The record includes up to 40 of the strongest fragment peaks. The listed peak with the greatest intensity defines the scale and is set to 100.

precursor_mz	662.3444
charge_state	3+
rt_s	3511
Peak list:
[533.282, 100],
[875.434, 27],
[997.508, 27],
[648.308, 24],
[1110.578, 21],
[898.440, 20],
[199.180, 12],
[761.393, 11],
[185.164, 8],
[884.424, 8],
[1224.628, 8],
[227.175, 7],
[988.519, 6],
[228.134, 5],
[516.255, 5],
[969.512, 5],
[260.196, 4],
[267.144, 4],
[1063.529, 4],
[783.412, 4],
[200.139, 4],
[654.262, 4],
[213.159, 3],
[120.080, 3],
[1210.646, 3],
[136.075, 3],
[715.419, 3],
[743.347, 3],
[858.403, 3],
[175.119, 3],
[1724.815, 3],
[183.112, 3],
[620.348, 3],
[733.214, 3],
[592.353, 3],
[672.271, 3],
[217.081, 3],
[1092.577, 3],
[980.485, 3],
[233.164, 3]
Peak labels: y4 (533.282), y7 (875.434), b8 (997.508), y5 (648.308), b7 (898.440), a2 (199.180), y6 (761.393), internal VL-CO (185.164), b10 (1224.628), b2 (227.175), y8 (988.519), internal LN (228.134), y4-NH3 (516.255), a8 (969.512), y4 2+ (267.144), b6 (783.412), internal LN-CO (200.139), internal VL (213.159), imm(F) (120.080), imm(Y) (136.075), y7-NH3 (858.403), y1 (175.119), b5 (620.348), a5 (592.353), b9-H2O (1092.577), b8-NH3 (980.485)
Best match: LIQQHYDVLNIDPNFR [99%]
PTMs: none; Chemical formula: C90H137N25O26; Theoretical neutral mass: 1984.0167 Da; Precursor mass error: -2.7 ppm; Intensity explained: 82%; Bond coverage: 10 of 15; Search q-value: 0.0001; Protein match: ATP-dependent helicase/nuclease subunit A (addA, Q99VC3); Precursor neutral mass: 1984.011 Da

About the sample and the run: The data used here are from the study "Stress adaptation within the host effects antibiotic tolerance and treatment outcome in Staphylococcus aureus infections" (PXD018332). organism=Staphylococcus aureus. Recorded for this sample: extract: insoluble protein fraction, trypsin digest. The digestion used trypsin. The measurements were made on Q Exactive.